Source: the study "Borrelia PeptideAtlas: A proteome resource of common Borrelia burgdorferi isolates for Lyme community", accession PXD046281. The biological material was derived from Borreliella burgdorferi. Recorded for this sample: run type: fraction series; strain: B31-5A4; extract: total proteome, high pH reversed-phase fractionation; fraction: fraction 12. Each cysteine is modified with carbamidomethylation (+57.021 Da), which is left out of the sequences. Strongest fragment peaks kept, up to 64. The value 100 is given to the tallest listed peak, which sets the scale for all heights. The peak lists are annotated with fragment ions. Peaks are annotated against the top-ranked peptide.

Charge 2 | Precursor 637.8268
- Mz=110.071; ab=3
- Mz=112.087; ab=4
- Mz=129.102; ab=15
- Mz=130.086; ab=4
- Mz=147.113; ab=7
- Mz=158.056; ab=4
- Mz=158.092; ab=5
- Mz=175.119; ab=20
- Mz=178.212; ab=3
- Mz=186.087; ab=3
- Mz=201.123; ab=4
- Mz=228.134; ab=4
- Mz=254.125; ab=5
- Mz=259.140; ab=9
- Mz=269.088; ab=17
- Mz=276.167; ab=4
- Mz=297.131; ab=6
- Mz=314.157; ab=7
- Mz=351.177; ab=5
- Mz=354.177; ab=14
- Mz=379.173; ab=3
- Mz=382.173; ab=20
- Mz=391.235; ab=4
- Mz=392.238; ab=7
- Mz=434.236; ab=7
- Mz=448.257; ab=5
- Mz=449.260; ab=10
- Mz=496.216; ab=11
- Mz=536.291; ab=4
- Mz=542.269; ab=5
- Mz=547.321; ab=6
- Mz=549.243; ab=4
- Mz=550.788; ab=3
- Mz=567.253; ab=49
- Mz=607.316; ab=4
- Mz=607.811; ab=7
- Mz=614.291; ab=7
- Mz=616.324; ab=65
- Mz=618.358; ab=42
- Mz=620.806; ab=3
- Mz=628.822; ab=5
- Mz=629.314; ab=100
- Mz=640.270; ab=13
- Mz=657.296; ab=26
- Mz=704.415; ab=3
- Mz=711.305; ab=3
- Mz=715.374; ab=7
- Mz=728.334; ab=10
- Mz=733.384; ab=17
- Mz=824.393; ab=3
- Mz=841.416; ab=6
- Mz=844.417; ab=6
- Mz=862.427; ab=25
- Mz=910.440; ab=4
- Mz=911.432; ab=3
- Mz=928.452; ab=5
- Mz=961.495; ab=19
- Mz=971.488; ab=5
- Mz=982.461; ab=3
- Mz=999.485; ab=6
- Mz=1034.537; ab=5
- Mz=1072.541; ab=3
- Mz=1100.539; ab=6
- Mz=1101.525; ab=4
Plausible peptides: unassigned
Neutral mass: 1273.639 Da